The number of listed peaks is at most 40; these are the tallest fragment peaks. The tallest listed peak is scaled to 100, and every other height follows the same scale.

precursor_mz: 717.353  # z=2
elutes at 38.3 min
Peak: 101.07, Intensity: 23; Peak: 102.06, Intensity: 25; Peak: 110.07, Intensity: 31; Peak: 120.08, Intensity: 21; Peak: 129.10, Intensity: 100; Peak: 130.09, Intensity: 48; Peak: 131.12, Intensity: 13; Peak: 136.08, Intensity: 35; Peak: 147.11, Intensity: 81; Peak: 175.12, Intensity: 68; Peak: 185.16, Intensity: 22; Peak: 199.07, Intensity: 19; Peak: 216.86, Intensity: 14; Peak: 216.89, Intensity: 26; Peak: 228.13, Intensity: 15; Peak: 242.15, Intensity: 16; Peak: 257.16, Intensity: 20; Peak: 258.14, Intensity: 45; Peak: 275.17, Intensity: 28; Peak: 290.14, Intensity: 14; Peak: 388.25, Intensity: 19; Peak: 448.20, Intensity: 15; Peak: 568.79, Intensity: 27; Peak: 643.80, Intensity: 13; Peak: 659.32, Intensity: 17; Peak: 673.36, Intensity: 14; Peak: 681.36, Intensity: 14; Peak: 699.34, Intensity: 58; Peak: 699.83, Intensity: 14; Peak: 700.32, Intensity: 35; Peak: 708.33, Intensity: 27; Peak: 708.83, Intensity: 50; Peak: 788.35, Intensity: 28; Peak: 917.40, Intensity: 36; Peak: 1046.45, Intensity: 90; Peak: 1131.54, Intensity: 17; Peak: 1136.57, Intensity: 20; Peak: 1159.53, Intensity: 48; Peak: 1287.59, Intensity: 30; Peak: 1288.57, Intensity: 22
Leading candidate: RIEEMEEELQK
How sure: high, 99%
Calculated monoisotopic mass: 1432.6868 Da; Protein match: Transport and Golgi organization protein 1 homolog (Mia3, Q8BI84)
Fragment matches: 101.07 (imm(Q)), 102.06 (imm(E)), 129.10 (y1-H2O), 130.09 (y1-NH3), 147.11 (y1), 242.15 (internal-LQ), 257.16 (y2-H2O), 258.14 (y2-NH3), 275.17 (y2), 388.25 (y3), 659.32 (b5), 708.83 (prec-NH3^2), 788.35 (b6), 917.40 (b7), 1046.45 (b8), 1131.54 (a9), 1159.53 (b9), 1287.59 (b10)

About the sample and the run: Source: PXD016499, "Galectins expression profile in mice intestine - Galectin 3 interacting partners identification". The biological source of the sample is Mus musculus. enzyme=trypsin. Frag. method: HCD.